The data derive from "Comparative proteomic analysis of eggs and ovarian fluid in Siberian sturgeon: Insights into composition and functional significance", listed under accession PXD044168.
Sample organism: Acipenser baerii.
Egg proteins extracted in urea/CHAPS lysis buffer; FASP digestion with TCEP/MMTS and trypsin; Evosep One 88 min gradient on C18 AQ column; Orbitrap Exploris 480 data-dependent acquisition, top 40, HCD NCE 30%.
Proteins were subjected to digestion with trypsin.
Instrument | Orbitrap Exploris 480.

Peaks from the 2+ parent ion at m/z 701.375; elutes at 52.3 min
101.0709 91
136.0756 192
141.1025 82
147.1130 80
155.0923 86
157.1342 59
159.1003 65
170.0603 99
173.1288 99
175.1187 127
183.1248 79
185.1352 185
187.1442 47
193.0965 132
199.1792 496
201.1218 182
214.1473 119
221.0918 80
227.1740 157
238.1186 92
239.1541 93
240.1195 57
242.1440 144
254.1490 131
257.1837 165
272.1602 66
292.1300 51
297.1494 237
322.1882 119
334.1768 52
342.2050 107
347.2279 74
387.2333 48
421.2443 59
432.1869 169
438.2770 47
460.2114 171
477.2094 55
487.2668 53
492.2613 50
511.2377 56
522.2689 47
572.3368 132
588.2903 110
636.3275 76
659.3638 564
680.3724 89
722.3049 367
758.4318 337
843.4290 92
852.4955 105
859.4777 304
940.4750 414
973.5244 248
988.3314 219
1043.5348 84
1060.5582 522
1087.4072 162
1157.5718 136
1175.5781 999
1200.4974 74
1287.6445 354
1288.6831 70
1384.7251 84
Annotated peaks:
- internal TV-CO, 173.1288
- y1, 175.1187
- a2, 199.1792
- internal TV, 201.1218
- b2, 227.1740
- y2, 322.1882
- b3, 342.2050
- y7-H2O(2+), 421.2443
- y8(2+), 487.2668
- y9-NH3(2+), 522.2689
- y4, 572.3368
- y10(2+), 588.2903
- y11-NH3(2+), 636.3275
- y5, 659.3638
- y6, 758.4318
- y7, 859.4777
- y8, 973.5244
- y9-NH3, 1043.5348
- y9, 1060.5582
- y10-H2O, 1157.5718
- y10, 1175.5781
- y11, 1288.6831
Likeliest peptide: LLDSNTVSHLFR (0.99)
Theoretical neutral mass: 1400.7412 Da
Bonds covered: 10 of 11
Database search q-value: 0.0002
Precursor neutral mass: 1400.735 Da